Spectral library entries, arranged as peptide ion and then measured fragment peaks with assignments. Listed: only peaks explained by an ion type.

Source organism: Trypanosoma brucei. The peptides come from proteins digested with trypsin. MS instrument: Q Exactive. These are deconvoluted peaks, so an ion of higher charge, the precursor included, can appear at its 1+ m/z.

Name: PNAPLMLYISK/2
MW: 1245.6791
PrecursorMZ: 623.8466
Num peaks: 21
129.103 43 y1-H2O
130.087 15 y1-NH3
136.076 57 Y immonium
147.113 23 y1
184.108 13 a2
212.103 100 b2
234.145 26 y2
283.141 52 b3
342.184 14 int PLM
347.230 8 y3
455.270 13 int PLML
476.255 9 b5-NH3
510.295 19 y4
618.336 28 int PLMLY
731.420 7 int PLMLYI
737.404 6 b7
754.416 18 y6
867.506 9 y7
964.556 67 y8
1035.593 23 y9
1149.632 13 y10
How sure: confident, 99%

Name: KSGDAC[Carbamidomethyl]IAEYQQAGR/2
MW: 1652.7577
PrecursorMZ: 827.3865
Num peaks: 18
136.076 2 Y immonium
175.119 2 y1
232.141 1 y2
260.088 2 int SGD
331.128 1 int SGDA
388.184 3 b4
459.223 1 b5
722.357 6 y6
818.388 1 parent-H2O²⁺
818.870 5 parent-NH3²⁺
851.404 5 y7
922.441 15 y8
1035.520 7 y9
1195.542 7 y10
1266.588 6 y11
1438.615 2 y13
1525.655 6 y14
1653.768 100 parent
How sure: confident, 99%

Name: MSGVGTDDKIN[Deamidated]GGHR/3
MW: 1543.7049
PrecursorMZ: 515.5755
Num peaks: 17
104.053 83 M immonium
110.072 55 H immonium
175.119 87 y1
191.085 40 a2
219.080 26 b2
258.091 26 b3-H2O
426.223 75 y4
541.250 100 y5
654.333 56 y6
782.425 21 y7
897.456 17 y8
1152.542 25 y11-H2O
1170.553 94 y11
1269.622 18 y12
1326.645 62 y13
1395.657 20 y14-H2O
1413.675 94 y14
How sure: confident, 99%

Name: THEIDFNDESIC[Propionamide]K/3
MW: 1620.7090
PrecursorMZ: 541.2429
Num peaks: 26
102.056 20 E immonium
110.072 24 H immonium
120.081 100 F immonium
129.103 43 y1-H2O
130.087 12 y1-NH3
147.113 19 y1
173.129 12 int SI-CO
183.113 4 int SI-H2O
201.124 15 int SI
217.082 6 int ES
239.114 33 b2
260.142 4 int IC[Propionamide]-CO
288.138 4 int IC[Propionamide]
321.159 65 y2
368.157 35 b3
434.245 17 y3
481.241 15 b4
495.222 5 int HEID
521.277 44 y4
596.268 53 b5
632.309 10 y5-H2O
650.319 14 y5
743.334 17 b6
765.343 20 y6
857.378 4 b7
972.413 5 b8
How sure: probable, 90%